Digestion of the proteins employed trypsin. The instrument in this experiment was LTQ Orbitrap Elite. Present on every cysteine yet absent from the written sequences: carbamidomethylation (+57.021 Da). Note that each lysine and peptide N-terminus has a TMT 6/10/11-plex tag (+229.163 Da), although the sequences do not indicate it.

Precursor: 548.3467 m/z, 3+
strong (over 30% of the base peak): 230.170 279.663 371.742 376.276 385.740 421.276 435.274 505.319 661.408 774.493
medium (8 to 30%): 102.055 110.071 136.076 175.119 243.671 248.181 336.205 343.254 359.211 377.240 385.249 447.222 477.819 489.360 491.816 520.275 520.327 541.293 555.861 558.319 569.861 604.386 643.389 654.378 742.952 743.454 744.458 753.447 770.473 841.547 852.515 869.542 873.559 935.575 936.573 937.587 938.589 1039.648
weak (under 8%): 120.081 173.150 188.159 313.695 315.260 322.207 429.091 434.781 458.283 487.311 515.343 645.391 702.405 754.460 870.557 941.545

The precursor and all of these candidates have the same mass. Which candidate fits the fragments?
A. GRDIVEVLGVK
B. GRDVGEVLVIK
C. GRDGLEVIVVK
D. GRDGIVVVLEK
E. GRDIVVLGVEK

Candidate E.

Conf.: 99%
Matched peaks:
102.055 imm E
230.170 whole tag
279.663 b3²⁺
336.205 b4²⁺
376.276 y1
385.740 b5²⁺
435.274 b6²⁺
487.311 y2-H2O
491.816 b7²⁺
505.319 y2
520.327 b8²⁺
541.293 b3-NH3
558.319 b3
569.861 b9²⁺
604.386 y3
654.378 b4-NH3
661.408 y4
753.447 b5-NH3
770.473 b5
774.493 y5
841.547 a6
852.515 b6-NH3
869.542 b6
873.559 y6
1039.648 b8